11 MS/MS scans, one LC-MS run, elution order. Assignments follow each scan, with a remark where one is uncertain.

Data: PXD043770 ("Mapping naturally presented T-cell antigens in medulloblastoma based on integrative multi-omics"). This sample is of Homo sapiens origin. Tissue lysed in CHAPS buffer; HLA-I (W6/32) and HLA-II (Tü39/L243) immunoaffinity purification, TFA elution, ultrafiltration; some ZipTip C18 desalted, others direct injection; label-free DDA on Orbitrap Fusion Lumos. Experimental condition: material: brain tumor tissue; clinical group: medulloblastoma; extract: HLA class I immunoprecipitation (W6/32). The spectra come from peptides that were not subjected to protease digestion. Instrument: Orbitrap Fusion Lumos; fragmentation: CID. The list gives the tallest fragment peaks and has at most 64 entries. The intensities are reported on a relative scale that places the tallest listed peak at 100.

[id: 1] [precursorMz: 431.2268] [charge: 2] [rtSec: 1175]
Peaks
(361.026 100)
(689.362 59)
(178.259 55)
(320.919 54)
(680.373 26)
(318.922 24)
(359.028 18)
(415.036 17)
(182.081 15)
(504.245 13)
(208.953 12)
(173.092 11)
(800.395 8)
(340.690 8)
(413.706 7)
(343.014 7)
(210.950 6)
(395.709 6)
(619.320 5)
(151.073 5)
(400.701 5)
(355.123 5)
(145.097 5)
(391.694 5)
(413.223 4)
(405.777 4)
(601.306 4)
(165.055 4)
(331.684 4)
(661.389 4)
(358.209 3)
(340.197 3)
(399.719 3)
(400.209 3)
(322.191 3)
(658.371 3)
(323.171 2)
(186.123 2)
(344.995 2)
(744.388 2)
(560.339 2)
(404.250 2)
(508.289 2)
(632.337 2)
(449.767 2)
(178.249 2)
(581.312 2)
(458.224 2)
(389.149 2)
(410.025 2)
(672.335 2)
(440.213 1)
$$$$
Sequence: ATGKPPQY, good
Labelled peaks: 689.36 = y6 | 680.37 = b7 | 182.08 = y1 | 504.25 = y4 | 173.09 = b2 | 340.69 = b7++ | 395.71 = y7++ | 145.10 = a2 | 331.68 = b7-H2O++ | 358.21 = b4 | 340.20 = b4-H2O | 323.17 = internal PPQ | 632.34 = y5 | 672.34 = y6-NH3

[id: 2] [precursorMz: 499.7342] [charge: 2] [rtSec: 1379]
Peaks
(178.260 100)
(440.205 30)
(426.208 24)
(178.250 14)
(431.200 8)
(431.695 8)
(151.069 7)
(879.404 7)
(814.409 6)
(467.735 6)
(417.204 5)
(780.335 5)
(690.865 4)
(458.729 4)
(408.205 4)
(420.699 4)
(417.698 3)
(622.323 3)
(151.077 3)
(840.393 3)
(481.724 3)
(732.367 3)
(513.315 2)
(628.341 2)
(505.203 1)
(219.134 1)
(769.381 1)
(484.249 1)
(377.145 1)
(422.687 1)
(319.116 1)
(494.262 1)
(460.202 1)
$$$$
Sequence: none found

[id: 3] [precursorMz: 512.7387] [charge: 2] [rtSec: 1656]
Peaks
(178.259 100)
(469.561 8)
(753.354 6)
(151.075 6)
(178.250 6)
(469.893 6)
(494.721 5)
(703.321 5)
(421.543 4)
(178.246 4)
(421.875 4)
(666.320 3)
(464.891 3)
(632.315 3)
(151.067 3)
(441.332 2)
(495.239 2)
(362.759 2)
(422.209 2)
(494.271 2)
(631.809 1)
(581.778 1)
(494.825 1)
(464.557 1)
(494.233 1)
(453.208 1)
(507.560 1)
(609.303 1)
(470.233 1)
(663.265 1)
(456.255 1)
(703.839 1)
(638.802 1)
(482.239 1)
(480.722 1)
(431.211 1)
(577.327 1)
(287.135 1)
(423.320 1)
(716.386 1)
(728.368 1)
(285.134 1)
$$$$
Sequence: GDVSGGVRDY, good
Labelled peaks: 753.35 = y7 | 666.32 = y6 | 422.21 = b9++ | 453.21 = y3 | 609.30 = y5 | 728.37 = b8

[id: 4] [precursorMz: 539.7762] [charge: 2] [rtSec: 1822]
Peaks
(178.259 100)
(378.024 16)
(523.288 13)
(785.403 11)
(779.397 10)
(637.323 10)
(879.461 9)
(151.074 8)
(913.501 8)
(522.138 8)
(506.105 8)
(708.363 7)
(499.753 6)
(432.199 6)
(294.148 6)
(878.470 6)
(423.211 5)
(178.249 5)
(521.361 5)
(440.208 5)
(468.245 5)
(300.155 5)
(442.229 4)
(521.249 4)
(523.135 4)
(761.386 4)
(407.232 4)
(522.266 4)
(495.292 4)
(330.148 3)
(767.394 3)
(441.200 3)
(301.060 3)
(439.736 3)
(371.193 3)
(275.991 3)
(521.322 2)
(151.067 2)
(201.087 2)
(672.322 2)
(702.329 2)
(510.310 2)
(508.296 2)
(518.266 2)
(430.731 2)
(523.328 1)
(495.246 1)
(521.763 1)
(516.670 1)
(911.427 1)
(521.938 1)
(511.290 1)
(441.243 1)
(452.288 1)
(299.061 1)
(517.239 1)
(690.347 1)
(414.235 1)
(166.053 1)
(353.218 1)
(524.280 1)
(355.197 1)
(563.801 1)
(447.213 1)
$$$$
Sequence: AEVAATEIKM[Oxidation], firm
Labelled peaks: 785.40 = b8 | 779.40 = y7 | 637.32 = y5 | 913.50 = b9 | 708.36 = y6 | 294.15 = y2 | 878.47 = y8 | 300.16 = b3 | 442.23 = b5 | 761.39 = y7-H2O | 407.23 = y3 | 767.39 = b8-H2O | 439.74 = y8++ | 371.19 = b4 | 201.09 = b2 | 672.32 = b7 | 518.27 = y4-H2O | 430.73 = y8-H2O++ | 690.35 = y6-H2O | 414.24 = a5 | 166.05 = y1

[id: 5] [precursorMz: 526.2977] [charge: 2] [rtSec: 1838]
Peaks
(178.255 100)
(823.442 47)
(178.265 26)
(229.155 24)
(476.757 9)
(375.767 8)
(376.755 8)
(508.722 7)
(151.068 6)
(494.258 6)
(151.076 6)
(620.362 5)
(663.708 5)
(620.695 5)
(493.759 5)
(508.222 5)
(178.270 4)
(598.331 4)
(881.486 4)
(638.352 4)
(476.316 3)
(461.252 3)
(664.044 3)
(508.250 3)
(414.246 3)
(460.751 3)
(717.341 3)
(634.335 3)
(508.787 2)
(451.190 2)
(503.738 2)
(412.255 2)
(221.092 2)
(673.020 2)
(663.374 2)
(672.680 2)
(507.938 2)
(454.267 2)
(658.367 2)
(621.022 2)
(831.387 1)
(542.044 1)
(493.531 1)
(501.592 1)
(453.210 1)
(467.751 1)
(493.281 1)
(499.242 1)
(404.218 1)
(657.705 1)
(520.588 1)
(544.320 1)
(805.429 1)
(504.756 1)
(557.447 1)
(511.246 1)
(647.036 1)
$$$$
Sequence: VASRPSPQPL, good
Labelled peaks: 823.44 = b8 | 229.16 = y2 | 598.33 = b6 | 881.49 = y8 | 638.35 = y6 | 461.25 = b9++ isotope | 414.25 = b4 | 460.75 = b9++ | 454.27 = y4 | 805.43 = b8-H2O

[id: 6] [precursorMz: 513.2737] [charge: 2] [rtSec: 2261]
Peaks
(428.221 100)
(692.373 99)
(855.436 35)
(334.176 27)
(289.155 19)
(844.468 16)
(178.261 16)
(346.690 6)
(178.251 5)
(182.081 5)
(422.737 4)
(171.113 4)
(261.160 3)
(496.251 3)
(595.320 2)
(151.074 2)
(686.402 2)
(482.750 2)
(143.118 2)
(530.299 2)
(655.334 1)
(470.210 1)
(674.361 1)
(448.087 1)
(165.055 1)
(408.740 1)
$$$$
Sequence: AVYPVRSAY, firm
Labelled peaks: 428.22 = y7++ | 692.37 = y6 | 855.44 = y7 | 334.18 = b3 | 289.16 = y5-H2O++ | 844.47 = b8 | 346.69 = y6++ | 182.08 = y1 | 422.74 = b8++ | 171.11 = b2 | 496.25 = y4 | 595.32 = y5 | 686.40 = b6 | 143.12 = a2 | 530.30 = b5 | 674.36 = y6-H2O

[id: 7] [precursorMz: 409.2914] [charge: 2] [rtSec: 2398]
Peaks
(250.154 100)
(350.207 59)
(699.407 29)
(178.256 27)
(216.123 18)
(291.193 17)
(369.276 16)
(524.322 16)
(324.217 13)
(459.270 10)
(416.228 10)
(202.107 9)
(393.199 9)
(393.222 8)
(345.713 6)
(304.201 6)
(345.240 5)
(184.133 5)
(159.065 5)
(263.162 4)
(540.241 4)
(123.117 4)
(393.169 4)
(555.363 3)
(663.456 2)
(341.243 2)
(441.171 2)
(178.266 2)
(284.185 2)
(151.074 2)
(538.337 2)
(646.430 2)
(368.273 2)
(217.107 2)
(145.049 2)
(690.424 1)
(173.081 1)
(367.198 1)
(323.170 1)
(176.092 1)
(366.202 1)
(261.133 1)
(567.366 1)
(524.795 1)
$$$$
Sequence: not identified

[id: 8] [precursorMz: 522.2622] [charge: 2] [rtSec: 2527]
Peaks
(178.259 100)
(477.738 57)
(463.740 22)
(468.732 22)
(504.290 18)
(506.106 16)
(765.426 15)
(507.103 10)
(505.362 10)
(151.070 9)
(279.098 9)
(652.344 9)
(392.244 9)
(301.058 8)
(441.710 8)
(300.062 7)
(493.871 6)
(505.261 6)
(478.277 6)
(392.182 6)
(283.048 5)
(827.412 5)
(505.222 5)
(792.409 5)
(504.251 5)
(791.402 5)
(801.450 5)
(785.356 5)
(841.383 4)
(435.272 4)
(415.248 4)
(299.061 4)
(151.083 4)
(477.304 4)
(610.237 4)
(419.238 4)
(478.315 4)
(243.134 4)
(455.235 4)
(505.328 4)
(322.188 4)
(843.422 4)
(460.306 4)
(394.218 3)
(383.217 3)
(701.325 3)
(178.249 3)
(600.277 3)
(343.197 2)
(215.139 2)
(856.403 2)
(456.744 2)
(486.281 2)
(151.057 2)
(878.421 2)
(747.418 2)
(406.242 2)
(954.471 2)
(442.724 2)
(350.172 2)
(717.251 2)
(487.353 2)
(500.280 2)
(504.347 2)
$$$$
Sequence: YDIAHTPGVA, firm
Labelled peaks: 477.74 = b9++ | 468.73 = b9-H2O++ | 765.43 = y8 | 279.10 = b2 | 652.34 = y7 | 392.18 = b3 | 322.19 = internal IAH | 383.22 = y8++ | 701.33 = b6 | 600.28 = b5 | 343.20 = y4 | 747.42 = y8-H2O | 954.47 = b9

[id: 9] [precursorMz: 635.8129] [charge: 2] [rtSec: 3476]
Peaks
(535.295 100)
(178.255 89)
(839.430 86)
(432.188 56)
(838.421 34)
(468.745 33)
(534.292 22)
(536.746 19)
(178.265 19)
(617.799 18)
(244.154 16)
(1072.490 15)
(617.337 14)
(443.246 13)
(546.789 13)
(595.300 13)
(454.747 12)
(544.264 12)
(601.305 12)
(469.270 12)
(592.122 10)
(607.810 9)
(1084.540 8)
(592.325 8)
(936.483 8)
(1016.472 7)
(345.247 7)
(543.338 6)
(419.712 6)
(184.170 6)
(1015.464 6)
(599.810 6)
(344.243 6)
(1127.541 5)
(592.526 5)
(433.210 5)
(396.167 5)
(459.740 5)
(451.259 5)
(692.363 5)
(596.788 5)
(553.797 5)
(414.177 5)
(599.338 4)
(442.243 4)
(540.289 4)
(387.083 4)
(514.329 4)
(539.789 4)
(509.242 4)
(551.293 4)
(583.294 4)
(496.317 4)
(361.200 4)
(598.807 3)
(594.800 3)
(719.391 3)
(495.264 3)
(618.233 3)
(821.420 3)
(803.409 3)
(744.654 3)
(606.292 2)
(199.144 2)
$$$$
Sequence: unassigned

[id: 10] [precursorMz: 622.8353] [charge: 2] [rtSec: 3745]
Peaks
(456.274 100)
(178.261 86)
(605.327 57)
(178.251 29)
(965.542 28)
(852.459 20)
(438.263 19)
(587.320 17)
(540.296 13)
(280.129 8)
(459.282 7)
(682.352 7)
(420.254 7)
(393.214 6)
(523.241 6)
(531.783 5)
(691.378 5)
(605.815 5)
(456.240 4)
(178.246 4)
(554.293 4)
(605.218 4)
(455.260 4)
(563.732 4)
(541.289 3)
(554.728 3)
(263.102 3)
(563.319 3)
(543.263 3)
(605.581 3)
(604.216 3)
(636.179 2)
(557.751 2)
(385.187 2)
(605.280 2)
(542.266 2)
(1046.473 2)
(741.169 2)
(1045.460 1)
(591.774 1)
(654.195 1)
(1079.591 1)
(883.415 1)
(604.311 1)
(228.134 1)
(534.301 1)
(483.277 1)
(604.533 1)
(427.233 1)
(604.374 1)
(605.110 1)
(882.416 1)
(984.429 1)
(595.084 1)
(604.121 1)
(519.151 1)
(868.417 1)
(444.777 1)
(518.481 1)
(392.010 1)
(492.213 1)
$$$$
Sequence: KGDGPVQGIINF, good
Labelled peaks: 965.54 = b10 | 852.46 = b9 | 540.30 = b11++ | 280.13 = y2 | 682.35 = b7 | 393.21 = y3 | 531.78 = b11-NH3++ | 691.38 = y6 | 554.29 = b6 | 263.10 = y2-NH3 | 563.32 = y5 | 1079.59 = b11 | 483.28 = b10++

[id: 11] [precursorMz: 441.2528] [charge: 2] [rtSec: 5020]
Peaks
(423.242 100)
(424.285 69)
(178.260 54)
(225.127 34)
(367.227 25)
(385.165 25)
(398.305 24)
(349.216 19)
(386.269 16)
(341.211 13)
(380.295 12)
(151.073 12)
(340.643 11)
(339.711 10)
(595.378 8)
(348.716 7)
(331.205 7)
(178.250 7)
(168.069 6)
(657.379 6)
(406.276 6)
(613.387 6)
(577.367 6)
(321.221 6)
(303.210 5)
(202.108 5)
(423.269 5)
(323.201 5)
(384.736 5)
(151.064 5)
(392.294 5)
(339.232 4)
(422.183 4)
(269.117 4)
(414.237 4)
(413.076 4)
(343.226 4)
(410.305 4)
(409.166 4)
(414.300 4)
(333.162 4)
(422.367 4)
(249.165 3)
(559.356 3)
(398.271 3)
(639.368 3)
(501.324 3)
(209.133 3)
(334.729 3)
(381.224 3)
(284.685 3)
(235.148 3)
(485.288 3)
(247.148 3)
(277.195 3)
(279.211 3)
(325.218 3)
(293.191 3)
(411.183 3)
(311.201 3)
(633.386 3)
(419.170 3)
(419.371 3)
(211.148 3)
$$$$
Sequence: no peptide assigned